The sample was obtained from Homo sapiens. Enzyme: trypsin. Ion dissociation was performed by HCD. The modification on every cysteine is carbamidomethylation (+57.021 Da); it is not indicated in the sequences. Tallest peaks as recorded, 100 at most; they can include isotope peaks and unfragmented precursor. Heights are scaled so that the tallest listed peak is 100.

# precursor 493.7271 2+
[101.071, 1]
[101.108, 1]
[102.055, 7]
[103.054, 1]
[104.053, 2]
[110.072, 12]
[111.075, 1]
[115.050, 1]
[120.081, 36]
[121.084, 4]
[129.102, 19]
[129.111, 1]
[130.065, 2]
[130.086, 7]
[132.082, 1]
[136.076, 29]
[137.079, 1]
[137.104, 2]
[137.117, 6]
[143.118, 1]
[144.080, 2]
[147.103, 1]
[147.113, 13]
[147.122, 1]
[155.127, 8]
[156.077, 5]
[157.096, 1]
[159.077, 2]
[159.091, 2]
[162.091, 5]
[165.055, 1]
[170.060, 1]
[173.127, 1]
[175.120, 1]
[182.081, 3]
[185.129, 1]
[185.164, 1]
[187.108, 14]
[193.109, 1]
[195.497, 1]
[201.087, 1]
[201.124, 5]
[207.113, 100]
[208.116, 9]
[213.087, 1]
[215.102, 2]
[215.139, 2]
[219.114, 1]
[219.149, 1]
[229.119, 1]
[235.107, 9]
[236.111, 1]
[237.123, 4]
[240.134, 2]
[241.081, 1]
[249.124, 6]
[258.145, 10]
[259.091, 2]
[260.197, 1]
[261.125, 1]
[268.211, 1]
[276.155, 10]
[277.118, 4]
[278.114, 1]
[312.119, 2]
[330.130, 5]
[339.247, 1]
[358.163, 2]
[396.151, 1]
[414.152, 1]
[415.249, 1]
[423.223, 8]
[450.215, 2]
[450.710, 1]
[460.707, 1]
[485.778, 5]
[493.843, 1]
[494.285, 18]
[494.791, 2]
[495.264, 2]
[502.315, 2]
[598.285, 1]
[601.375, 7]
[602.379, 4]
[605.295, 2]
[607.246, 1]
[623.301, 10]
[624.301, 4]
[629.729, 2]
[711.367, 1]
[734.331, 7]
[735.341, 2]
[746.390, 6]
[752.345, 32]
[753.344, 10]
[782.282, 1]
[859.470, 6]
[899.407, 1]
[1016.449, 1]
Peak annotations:
101.108 imm. K
102.055 imm. E
120.081 imm. F
121.084 imm. F M+1
129.102 y1-H2O
130.086 y1-NH3
147.113 y1
201.087 internal-EA
207.113 a2
208.116 a2 M+1
219.114 internal-AF
235.107 b2
236.111 b2 M+1
241.081 internal-EE-H2O
249.124 internal-FE-CO
258.145 y2-H2O
259.091 internal-EE
276.155 y2
277.118 internal-FE
312.119 internal-EEA-H2O
330.130 internal-EEA
423.223 y3
450.215 y7(2+)
605.295 y5-H2O
623.301 y5
624.301 y5 M+1
734.331 y6-H2O
735.341 y6-H2O M+1
752.345 y6
753.344 y6 M+1
899.407 y7
Proposed peptide: SFEEAFQ(+0.98)K, 99%
Modifications: deamidation on Q7 | Elemental formula: C45H63N9O16 | Monoisotopic mass: 985.4393 Da | Error: +0.4 ppm | Matched intensity: 61% | Bond coverage: 6 of 7 | Organism: Homo sapiens | Order not shown by the fragments: E4-A5